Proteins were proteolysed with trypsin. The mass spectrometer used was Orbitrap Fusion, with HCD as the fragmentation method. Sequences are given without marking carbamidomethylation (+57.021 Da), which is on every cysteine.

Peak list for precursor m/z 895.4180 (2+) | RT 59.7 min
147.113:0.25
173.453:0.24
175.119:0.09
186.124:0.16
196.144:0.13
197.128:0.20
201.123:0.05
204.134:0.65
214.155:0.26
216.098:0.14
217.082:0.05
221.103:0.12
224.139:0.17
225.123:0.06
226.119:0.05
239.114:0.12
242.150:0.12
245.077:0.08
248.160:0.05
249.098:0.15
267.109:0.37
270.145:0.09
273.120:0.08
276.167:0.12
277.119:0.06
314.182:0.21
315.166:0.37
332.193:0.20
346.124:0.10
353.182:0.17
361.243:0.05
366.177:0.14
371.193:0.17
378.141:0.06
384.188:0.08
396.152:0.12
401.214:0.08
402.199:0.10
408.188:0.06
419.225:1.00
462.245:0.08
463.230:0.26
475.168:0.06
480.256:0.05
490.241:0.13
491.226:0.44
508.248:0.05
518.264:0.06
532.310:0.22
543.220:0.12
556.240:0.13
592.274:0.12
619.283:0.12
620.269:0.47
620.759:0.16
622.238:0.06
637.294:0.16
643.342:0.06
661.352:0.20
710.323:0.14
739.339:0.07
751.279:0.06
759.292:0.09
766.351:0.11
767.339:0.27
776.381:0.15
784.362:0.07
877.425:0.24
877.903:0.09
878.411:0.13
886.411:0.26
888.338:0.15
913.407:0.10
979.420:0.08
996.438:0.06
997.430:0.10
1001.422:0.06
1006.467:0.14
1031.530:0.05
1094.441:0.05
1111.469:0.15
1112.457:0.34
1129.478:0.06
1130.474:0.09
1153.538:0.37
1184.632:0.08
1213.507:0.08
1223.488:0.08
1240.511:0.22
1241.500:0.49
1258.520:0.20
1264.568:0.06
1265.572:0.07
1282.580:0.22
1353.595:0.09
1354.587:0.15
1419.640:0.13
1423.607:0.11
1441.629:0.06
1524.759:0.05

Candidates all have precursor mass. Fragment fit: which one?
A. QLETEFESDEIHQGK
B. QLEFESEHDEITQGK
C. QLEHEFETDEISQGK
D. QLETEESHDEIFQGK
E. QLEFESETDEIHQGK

C. b and y ion matches: 7 for A, 8 for B, 21 for C, 7 for D and 8 for E.

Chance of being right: 99%
Interpreted peaks: 147.113 = y_1, 186.124 = y_2-H2O, 201.123 = internal IS, 204.134 = y_2, 214.155 = a_2, 216.098 = internal SQ, 217.082 = internal TD, 224.139 = b_2-H2O, 225.123 = b_2-NH3, 239.114 = internal EH-CO, 242.150 = b_2, 245.077 = internal DE, 249.098 = internal EH-H2O, 267.109 = internal EH, 273.120 = internal SQG, 277.119 = internal EF, 314.182 = y_3-H2O, 315.166 = y_3-NH3, 332.193 = y_3, 346.124 = internal ETD, 353.182 = b_3-H2O, 371.193 = b_3, 378.141 = internal EHE-H2O, 396.152 = internal EHE, 401.214 = y_4-H2O, 402.199 = y_4-NH3, 419.225 = y_4, 475.168 = internal ETDE, 480.256 = a_4, 490.241 = b_4-H2O, 491.226 = b_4-NH3, 508.248 = b_4, 532.310 = y_5, 543.220 = internal EHEF, 556.240 = b_9-H2O^2+, 619.283 = b_5-H2O, 620.269 = b_5-NH3, 620.759 = b_10-H2O^2+, 637.294 = b_5, 643.342 = y_6-H2O, 661.352 = y_6, 710.323 = y_12^2+, 766.351 = b_6-H2O, 767.339 = b_6-NH3, 776.381 = y_7, 784.362 = b_6, 877.425 = y_8, 886.411 = parent-H2O^2+, 913.407 = b_7, 996.438 = b_8-H2O, 997.430 = b_8-NH3, 1006.467 = y_9, 1111.469 = b_9-H2O, 1112.457 = b_9-NH3, 1129.478 = b_9, 1153.538 = y_10, 1240.511 = b_10-H2O, 1241.500 = b_10-NH3, 1258.520 = b_10, 1264.568 = y_11-H2O, 1265.572 = y_11-H2O iso1, 1282.580 = y_11, 1353.595 = b_11-H2O, 1354.587 = b_11-NH3, 1419.640 = y_12